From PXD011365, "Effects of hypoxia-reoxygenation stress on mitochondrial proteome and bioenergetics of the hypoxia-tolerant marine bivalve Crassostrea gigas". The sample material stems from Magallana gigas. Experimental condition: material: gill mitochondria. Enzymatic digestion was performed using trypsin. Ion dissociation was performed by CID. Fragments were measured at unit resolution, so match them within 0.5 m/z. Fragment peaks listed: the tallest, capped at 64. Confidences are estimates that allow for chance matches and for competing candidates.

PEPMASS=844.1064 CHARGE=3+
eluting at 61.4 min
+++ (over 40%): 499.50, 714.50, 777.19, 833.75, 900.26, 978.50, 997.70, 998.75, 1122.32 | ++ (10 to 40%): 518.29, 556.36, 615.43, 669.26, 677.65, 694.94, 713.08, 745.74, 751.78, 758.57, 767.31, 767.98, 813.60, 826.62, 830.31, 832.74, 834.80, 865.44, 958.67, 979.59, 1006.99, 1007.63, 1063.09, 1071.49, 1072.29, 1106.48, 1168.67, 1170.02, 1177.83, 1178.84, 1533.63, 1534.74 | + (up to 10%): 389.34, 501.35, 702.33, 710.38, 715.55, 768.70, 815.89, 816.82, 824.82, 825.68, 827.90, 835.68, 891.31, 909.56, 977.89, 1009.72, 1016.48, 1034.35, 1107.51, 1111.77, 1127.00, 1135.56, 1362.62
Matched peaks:
389.34 b3
499.50 y9^2
501.35 y4
518.29 b4
556.36 y10^2
615.43 y5 or b5
677.65 y13^2
702.33 b6
710.38 b13^2
713.08 y14^2
714.50 y6
715.55 y6+i
758.57 b14-H2O^2
767.31 b14^2
777.19 y15^2
813.60 y7
815.89 b15^2
833.75 y16^2
865.44 b7
900.26 b17-H2O^2 or y8
958.67 y18^2 or b18^2
978.50 b8
979.59 b8+i
997.70 y9
998.75 y9+i
1006.99 y19^2
1071.49 y20^2
1106.48 b9
1107.51 b9+i
1111.77 y10
1122.32 b21^2
1135.56 y21^2
1168.67 y11
1178.84 b22^2
1362.62 b12
1533.63 b14
1534.74 b14+i
Possible sequences:
- FIQEPSYIQAGQGNPSVVNNVLR | 0.99
Molecular formula: C112H176N32O35; Calculated monoisotopic mass: 2529.2976 Da; Bond coverage: 17 of 22; Species: Magallana gigas; Neutral mass: 2529.297 Da; Residues the ladder does not order: F1-I2, P5-S6, G11-Q12, V18-N19, N20-V21